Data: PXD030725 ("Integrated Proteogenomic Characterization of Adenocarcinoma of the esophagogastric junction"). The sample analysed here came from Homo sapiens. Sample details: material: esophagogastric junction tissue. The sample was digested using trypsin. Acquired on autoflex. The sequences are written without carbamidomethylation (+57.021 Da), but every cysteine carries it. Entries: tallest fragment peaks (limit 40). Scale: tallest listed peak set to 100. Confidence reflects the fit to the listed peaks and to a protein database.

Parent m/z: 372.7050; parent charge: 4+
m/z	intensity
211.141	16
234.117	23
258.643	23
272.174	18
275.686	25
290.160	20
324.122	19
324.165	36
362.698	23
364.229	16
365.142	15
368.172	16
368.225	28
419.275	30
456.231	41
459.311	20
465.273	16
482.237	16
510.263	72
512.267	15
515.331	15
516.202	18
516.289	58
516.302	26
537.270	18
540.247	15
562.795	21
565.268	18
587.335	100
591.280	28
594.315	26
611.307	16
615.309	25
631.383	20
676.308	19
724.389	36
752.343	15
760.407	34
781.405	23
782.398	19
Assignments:
y_4 516.302
y_5 +A 587.335
y_6 +H 724.389
y_6++ 362.698
y_7 +G 781.405
y_9++ +LE 512.267
y_10++ +T 562.795
b_3 +LLH 364.229
b_4 +T 465.273
y_3-NH3 368.225
First choice: LLHTLEGHAMPIR, very high, 99%
Elemental formula: C66H110N20O17S
Calculated monoisotopic mass: 1486.8079 Da
Species: Homo sapiens
Order taken from the database: L1-H3, L5-E6, M10-R13